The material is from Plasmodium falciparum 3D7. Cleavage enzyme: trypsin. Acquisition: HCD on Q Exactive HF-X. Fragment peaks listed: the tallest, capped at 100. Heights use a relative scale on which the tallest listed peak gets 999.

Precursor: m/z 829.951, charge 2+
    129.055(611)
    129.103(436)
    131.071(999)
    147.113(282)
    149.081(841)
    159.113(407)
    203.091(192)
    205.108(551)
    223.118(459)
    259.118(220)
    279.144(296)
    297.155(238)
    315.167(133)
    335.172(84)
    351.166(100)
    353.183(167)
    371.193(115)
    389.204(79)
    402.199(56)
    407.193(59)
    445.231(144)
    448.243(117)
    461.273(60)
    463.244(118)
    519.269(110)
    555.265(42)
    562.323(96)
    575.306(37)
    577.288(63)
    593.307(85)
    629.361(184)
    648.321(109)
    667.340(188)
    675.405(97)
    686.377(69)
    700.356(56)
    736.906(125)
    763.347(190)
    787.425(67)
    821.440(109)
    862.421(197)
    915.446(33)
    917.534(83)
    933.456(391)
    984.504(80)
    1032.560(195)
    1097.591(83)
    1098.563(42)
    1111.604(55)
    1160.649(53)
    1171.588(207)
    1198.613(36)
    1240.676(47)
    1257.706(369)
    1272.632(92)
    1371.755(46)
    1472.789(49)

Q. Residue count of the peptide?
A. Length: 15 residues.

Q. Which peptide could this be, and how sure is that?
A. SVTNPKDLELTNSIK - 99%

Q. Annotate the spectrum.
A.
m/z 147.113: y1
m/z 461.273: y4
m/z 562.323: y5
m/z 675.405: y6
m/z 917.534: y8
m/z 1032.560: y9
m/z 1160.649: y10
m/z 1257.706: y11
m/z 629.361: y11^2+
m/z 1371.755: y12
m/z 686.377: y12^2+
m/z 1472.789: y13
m/z 736.906: y13^2+
m/z 402.199: b4
m/z 984.504: b9
m/z 1097.591: b10
m/z 700.356: b13^2+
m/z 129.103: y1-18
m/z 787.425: y7-17
m/z 1240.676: y11-17
m/z 648.321: b12-17^2+
m/z 159.113: a2
m/z 821.440: prec-17^2+
m/z 297.155: VTN-18 internal
m/z 315.167: VTN internal